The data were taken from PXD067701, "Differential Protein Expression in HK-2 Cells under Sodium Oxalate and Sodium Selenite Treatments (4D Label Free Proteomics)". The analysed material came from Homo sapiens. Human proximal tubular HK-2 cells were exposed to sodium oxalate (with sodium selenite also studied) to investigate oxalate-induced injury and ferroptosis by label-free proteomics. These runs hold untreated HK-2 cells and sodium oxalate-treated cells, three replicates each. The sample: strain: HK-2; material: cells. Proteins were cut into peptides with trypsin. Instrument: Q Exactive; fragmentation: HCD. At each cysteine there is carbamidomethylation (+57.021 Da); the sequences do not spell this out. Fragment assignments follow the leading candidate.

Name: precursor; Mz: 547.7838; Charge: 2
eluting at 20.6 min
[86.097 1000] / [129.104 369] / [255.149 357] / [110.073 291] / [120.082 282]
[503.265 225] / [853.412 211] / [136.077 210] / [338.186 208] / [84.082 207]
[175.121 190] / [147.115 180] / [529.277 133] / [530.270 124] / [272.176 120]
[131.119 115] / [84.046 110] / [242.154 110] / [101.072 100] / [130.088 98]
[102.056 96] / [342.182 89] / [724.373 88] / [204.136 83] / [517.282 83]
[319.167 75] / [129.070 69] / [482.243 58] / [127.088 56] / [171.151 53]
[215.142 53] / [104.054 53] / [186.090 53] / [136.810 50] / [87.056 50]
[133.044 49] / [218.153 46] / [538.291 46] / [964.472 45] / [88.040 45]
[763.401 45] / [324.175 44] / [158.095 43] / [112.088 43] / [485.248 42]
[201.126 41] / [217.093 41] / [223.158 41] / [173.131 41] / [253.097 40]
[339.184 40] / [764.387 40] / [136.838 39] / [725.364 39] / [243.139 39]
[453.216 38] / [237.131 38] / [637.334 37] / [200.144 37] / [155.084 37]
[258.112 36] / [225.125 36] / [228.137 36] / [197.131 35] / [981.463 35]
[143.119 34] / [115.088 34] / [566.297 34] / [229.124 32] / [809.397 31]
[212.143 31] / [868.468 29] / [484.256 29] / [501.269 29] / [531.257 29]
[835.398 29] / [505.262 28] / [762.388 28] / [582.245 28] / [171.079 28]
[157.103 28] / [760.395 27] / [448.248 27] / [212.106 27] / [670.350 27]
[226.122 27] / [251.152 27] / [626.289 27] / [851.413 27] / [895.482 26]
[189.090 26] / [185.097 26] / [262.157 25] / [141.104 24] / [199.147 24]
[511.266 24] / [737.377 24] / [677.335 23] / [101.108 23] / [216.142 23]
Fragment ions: 84.046 (Imm-E-18); 86.097 (Imm-L/I); 88.040 (Imm-D); 101.072 (Imm-Q); 102.056 (Imm-E); 112.088 (Imm-R-17); 136.077 (Imm-Y); 158.095 (y1-17); 175.121 (y1); 225.125 (b2-17); 242.154 (b2); 319.167 (y5^2); 338.186 (y2); 453.216 (y3); 482.243 (y8-18^2); 501.269 (a5); 529.277 (b5); 566.297 (y4); 637.334 (y5); 724.373 (y6); 835.398 (y7-18); 853.412 (y7); 981.463 (y8)
Leading candidate: IQESALDYR (99%)
PTMs: none; Mass error: +11.6 ppm; Bond coverage: 8 of 8; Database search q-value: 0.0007; Specificity: one end was not made by the enzyme; Stretches of unproven order: none